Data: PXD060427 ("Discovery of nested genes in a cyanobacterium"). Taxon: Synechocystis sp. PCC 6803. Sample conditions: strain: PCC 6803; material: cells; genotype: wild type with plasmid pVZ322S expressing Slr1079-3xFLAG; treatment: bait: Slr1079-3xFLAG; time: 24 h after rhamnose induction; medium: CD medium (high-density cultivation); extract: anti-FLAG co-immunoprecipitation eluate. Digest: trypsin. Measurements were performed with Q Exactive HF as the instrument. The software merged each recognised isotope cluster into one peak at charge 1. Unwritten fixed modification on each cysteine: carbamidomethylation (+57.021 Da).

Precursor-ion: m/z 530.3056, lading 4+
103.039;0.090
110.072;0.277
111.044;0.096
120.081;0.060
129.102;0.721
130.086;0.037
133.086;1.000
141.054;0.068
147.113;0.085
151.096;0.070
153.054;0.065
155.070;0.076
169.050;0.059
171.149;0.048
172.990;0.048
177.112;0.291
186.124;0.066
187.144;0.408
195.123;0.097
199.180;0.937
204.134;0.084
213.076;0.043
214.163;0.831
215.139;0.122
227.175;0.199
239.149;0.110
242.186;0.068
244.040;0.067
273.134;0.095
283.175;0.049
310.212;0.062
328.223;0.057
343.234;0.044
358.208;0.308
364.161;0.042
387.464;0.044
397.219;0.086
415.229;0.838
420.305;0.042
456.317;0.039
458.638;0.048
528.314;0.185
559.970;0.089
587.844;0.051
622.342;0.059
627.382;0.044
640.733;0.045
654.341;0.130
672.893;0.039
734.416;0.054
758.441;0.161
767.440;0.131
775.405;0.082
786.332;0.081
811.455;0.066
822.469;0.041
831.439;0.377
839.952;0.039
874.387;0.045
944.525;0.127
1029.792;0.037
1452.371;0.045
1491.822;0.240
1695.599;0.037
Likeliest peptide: LLTLKIEPEHIGM[+15.9949]VIGPGGK [99%]
Share of listed intensity explained: 59%
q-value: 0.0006
Measured neutral mass: 2117.193 Da
Fragment matches:
ion	m/z
Imm-H	110.07
y1-H2O	129.10
y1-NH3	130.09
y1	147.11
y2-H2O	186.12
LT-CO internal	187.14
a2	199.18
y2	204.13
LT internal	215.14
b2	227.18
LK internal	242.19
b3-H2O	310.21
b3	328.22
TLK internal	343.23
y4	358.21
PEH internal	364.16
y5	415.23
LTLK internal	456.32
y6	528.31
y16+++	559.97
b10++	587.84
y13-CH4SO++	622.34
y7	627.38
y13++	654.34
b12++	672.89
y9-CH4SO	767.44
y15++	775.41
y9	831.44
y10	944.53
b13	1491.82